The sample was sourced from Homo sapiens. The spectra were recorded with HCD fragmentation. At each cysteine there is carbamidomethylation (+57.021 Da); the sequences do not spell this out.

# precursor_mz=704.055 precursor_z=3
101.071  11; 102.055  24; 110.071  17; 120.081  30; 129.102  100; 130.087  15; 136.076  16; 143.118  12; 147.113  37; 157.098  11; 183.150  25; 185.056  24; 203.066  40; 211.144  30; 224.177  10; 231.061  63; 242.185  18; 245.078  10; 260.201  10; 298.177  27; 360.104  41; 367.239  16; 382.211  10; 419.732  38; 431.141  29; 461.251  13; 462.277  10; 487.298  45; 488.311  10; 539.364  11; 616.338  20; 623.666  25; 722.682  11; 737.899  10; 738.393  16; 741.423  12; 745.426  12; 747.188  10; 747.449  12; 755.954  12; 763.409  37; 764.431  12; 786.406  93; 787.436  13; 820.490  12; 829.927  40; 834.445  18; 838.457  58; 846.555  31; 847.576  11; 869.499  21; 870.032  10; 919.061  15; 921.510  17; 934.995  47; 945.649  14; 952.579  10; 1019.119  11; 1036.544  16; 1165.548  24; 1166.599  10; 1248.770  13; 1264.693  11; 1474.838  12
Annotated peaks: y1 (147.11), y4 (487.30), y5 (616.34), y6 (763.41), y6²⁺ (382.21), y7 (834.45), y8²⁺ (461.25), y10 (1165.55), y14²⁺ (786.41), y15²⁺ (829.93), y17²⁺ (935.00), y17³⁺ (623.67), b2 (242.19), b5 (539.36), b7²⁺ (367.24), b8 (846.56), y1-H2O (129.10), y1-NH3 (130.09), b2-H2O (224.18), PLS internal (298.18), Imm-E (102.06), Imm-F (120.08)
Rank 1: KLPLSPPLVEDSAFEPSRK
Estimated probability: 99%
Share of listed intensity explained: 48% | Source protein: Molybdopterin synthase catalytic subunit (MOCS2, O96007) | Protein's organism: Homo sapiens | Observed mass: 2109.143 Da | Order not fixed by the main ion series: K1-L2, P3-L4, E10-D11, P16-R18